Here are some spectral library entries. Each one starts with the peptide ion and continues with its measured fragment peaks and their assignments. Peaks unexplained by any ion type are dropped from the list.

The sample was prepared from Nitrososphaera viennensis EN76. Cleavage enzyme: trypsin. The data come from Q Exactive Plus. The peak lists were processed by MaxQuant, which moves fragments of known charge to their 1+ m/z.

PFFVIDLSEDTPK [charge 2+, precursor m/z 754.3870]
* 120.081[513] "immonium F"
* 129.103[73] "y1-H2O"
* 147.113[27] "y1"
* 217.134[999] "a2"
* 219.150[45] "FV-CO internal"
* 229.119[30] "ID internal"
* 244.166[230] "y2"
* 245.129[961] "b2"
* 247.145[45] "FV internal"
* 295.145[28] "FF internal"
* 345.214[81] "y3"
* 392.197[726] "b3"
* 460.242[48] "y4"
* 463.270[120] "a4"
* 491.266[172] "b4"
* 676.315[65] "y6"
* 789.397[84] "y7"
* 886.421[117] "y8-H2O"
* 904.430[288] "y8"
* 1017.508[576] "y9"
* 1116.573[336] "y10"
* 1263.649[389] "y11"
* 1410.718[69] "y12"
Est. probability: 99%

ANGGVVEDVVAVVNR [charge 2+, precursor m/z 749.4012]
* 328.161[96] "NGGV internal"
* 344.144[34] "VED internal"
* 371.203[93] "y3-NH3"
* 381.188[56] "b5-H2O"
* 382.171[238] "b5-NH3"
* 388.230[280] "y3"
* 399.199[149] "b5"
* 481.241[87] "b6-NH3"
* 487.298[144] "y4"
* 498.267[73] "b6"
* 558.337[272] "y5"
* 657.405[245] "y6"
* 740.398[111] "prec-H2O++"
* 742.337[19] "b8"
* 756.470[105] "y7"
* 824.382[33] "b9-NH3"
* 841.410[27] "b9"
* 871.500[386] "y8"
* 1000.544[845] "y9"
* 1099.612[999] "y10"
* 1198.682[67] "y11"
* 1312.720[22] "y13"
Est. probability: 99%

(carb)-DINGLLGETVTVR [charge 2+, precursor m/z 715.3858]
* 159.040[17] "b1"
* 172.072[67] "NG internal"
* 175.119[149] "y1"
* 201.123[51] "TV internal"
* 228.134[80] "IN internal"
* 257.161[31] "y2-NH3"
* 272.123[113] "b2"
* 274.185[48] "y2"
* 285.155[202] "ING internal"
* 368.155[17] "b3-H2O"
* 375.235[91] "y3"
* 381.211[21] "y7++"
* 386.168[128] "b3"
* 425.176[37] "b4-H2O"
* 426.159[19] "b4-NH3"
* 443.188[859] "b4"
* 474.303[26] "y4"
* 528.275[14] "a5"
* 538.257[32] "b5-H2O"
* 556.271[111] "b5"
* 575.349[126] "y5"
* 704.395[104] "y6"
* 743.405[21] "y7-H2O"
* 761.416[999] "y7"
* 874.498[715] "y8"
* 987.570[88] "y9"
* 1044.606[204] "y10"
* 1158.636[113] "y11"
Est. probability: 85%